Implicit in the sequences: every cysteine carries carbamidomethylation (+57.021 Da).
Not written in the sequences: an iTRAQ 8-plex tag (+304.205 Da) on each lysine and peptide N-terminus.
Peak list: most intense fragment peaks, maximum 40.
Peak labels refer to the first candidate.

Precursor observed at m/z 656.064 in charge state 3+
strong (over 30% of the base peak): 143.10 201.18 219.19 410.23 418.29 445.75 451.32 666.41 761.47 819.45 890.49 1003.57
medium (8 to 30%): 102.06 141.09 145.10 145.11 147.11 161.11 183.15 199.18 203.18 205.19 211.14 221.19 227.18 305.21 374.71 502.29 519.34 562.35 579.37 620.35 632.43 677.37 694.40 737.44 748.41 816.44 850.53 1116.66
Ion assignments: 451.32 -> y_1 +K, 579.37 -> y_2 +Q, 666.41 -> y_3 +S, 737.44 -> y_4 +A, 850.53 -> y_5 +L, 418.29 -> b_1 +I, 620.35 -> b_3 +SD, 677.37 -> b_4 +G, 748.41 -> b_5 +A, 819.45 -> b_6 +A, 890.49 -> b_7 +A, 1003.57 -> b_8 +I, 1116.66 -> b_9 +L, 562.35 -> y_2-NH3, 199.18 -> internal IL-CO, 227.18 -> internal IL, 305.21 -> intact tag
Match: ISDGAAAILLASQK
Confidence: 99%
Modified residues: only the fixed ones; Formula: C73[13C]14H152N22[15N]2O26; Share of listed intensity explained: 52%; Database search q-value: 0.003; Protein match: acetyl-CoA C-acetyltransferase (phaA, B0JWU1); Protein's organism: Microcystis aeruginosa; Precursor neutral mass: 1965.170 Da

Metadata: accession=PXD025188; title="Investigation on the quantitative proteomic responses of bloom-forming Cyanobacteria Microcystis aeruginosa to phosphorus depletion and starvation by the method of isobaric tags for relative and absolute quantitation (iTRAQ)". Material from Microcystis aeruginosa was analysed. Cells ground in liquid nitrogen, TCA/acetone precipitation, SDT lysis, FASP trypsin digestion, 8-plex iTRAQ labelling, pooled, SCX fractionation into 15 fractions, C18 nanoLC-MS/MS (60 min) on Q Exactive, positive mode, top-10 HCD. Conditions of this sample: strain: FACHB-905; material: cells; medium: BG-11 with varied phosphorus; time: 7 days; mixed conditions: phosphorus 5.4 mg/L (2 replicates), 0.054 mg/L (3 replicates), 0 mg/L (3 replicates); fraction: SCX fraction 5. The peptides come from proteins digested with trypsin. The instrument in this experiment was Q Exactive HF; ions were fragmented by HCD.